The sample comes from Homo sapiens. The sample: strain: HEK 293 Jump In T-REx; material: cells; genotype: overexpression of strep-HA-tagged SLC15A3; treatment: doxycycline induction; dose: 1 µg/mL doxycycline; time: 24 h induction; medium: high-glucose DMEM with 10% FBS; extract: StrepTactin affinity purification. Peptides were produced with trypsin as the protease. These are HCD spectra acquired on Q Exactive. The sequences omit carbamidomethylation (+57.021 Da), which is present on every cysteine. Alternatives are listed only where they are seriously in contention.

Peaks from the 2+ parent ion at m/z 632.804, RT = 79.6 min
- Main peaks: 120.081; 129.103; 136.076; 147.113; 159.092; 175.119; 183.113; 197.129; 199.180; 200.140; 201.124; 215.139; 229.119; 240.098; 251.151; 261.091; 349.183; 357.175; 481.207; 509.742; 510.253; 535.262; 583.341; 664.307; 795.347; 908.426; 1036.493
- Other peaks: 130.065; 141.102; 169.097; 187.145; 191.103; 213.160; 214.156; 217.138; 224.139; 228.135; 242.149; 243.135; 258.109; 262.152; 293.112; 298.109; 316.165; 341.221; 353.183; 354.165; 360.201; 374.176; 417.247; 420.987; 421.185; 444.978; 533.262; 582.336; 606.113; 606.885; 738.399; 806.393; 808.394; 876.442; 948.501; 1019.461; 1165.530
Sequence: VEQLMEWSSR
Est. probability: 99%
Chemical formula: C54H85N15O18S
Backbone bonds with an ion: 9 of 9
Source protein: Dolichyl-diphosphooligosaccharide--protein glycosyltransferase subunit TUSC3 (TUSC3, Q13454)
Position in protein: 53-62
Measured neutral mass: 1263.593 Da
Order not shown by the fragments: none
Marked peaks: {"immonium W": 159.092, "y1": 175.119, "a2": 201.124, "internal-QL-CO": 214.156, "b2": 229.119, "internal-EQ-H2O": 240.098, "internal-QL": 242.149, "internal-EQ": 258.109, "internal-ME": 261.091, "y2": 262.152, "y3": 349.183, "b3": 357.175, "internal-LME": 374.176, "y8-H2O++": 509.742, "y4": 535.262, "y5": 664.307, "y6": 795.347, "y7": 908.426, "y8-NH3": 1019.461, "y8": 1036.493, "y9": 1165.530}